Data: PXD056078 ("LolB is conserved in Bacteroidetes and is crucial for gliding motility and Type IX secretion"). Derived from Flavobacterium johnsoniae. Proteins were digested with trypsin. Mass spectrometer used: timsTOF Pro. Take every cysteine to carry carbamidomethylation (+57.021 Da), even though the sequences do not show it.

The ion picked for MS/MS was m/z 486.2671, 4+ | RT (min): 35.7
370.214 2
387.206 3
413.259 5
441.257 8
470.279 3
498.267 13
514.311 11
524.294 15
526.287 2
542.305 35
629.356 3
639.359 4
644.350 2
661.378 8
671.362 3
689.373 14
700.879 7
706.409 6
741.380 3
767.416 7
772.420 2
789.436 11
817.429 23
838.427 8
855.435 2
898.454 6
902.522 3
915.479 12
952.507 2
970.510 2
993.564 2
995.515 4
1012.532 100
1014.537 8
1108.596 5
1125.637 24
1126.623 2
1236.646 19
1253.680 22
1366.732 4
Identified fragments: {"387.206": "y3 +PDR", "915.479": "y7", "1012.532": "y8 +P", "1125.637": "y9 +I", "1253.680": "y10 +Q", "700.879": "y11++ +F", "370.214": "b4", "441.257": "b5 +A", "542.305": "b6 +T", "689.373": "b7 +F", "817.429": "b8 +Q", "639.359": "y5-NH3", "767.416": "y6-NH3", "898.454": "y7-NH3", "995.515": "y8-NH3", "498.267": "y8-NH3++", "1108.596": "y9-NH3", "1236.646": "y10-NH3", "524.294": "b6-H2O", "671.362": "b7-H2O", "413.259": "a5", "514.311": "a6", "661.378": "a7", "789.436": "a8"}
Rank 1: RVGGATFQIPMQIRPDR
ID confidence: near certain, 99%
Other candidates: none in contention
Modified residues: none | Chemical formula: C84H140N28O23S | Calculated monoisotopic mass: 1941.0367 Da | Mass error: +1.3 ppm | Protein: Small ribosomal subunit protein uS7 (rpsG, A5FMY4) | Residues: 81-97